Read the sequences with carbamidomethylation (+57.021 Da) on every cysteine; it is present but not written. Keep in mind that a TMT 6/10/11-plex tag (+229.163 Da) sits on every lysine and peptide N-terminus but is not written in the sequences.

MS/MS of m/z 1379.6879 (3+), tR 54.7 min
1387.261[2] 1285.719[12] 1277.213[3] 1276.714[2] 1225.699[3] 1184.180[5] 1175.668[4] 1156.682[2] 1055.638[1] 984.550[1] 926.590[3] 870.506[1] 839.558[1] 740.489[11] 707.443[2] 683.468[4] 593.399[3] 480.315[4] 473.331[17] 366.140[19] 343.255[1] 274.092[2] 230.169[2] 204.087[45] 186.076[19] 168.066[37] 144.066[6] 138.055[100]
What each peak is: 138.06 HexNAc fragment; 144.07 HexNAc fragment; 168.07 HexNAc-2H2O; 186.08 HexNAc-H2O; 204.09 HexNAc; 230.17 intact tag; 343.26 b1; 366.14 HexHexNAc; 473.33 y2; 480.32 b2; 593.40 b3; 683.47 y4; 707.44 b4; 740.49 y5; 839.56 y6; 870.51 b5; 926.59 y7; 984.55 b6; 1055.64 y8; 1156.68 y9; 1184.18 Y0++; 1285.72 Y1++; 1387.26 Y2++
Sequences that fit:
  LHINYNNLTESVGPLPK, glycosylated (about 1769 Da of glycan, composition uncertain), taking the precursor as the M+1 isotope peak: 90%

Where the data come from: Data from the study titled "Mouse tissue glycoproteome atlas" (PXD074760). The sample was prepared from Mus musculus. Conditions of this sample: strain: C57BL/6N; material: small intestine; extract: glycopeptide enriched (ZIC-HILIC); sex: 5 male and 5 female mice plus pooled reference in one TMT set. Proteins were subjected to digestion with trypsin. Setup: Orbitrap Exploris 240, HCD.